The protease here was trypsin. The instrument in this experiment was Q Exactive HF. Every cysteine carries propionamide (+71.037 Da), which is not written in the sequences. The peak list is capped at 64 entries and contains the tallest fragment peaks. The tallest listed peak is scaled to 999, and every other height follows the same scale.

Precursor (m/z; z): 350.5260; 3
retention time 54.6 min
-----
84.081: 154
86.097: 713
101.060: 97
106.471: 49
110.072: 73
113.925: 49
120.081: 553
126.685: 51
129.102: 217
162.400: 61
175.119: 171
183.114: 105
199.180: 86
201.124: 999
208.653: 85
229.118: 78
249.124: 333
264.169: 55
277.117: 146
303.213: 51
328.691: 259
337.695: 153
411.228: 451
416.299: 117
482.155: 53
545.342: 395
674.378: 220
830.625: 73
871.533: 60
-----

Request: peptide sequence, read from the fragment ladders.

A neutral mass of 1048.556 Da follows from the precursor at m/z 350.5260 with charge 3+.

The y-ion series, read from the C-terminus, with a start of 19.018 (water plus a proton):
y1 175.119: +156.101 = R
y2 303.213: +128.094 = K
y3 416.299: +113.086 = L/I
y4 545.342: +129.043 = E
y5 674.378: +129.036 = E
The gap from the last y ion to the whole peptide (MH+) is 375.19, which corresponds to a stretch that the mass alone does not identify

That gives [gap 375.19]EELKR; these steps do not settle the rest. Leu and Ile weigh the same, so both are written L.

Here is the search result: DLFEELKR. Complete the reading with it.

DLF weighs 375.179, for the gap of 375.19.
The peptide's calculated mass is 1048.555 Da.

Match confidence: 99%
Ions assigned:
84.08  immonium K-NH3
86.10  immonium L/I
120.08  immonium F
175.12  y1
201.12  a2
208.65  y3^2+
229.12  b2
249.12  int FE-CO
264.17  y4-H2O^2+
277.12  int FE
303.21  y2
328.69  y5-H2O^2+
337.70  y5^2+
411.23  y6^2+
416.30  y3
545.34  y4
674.38  y5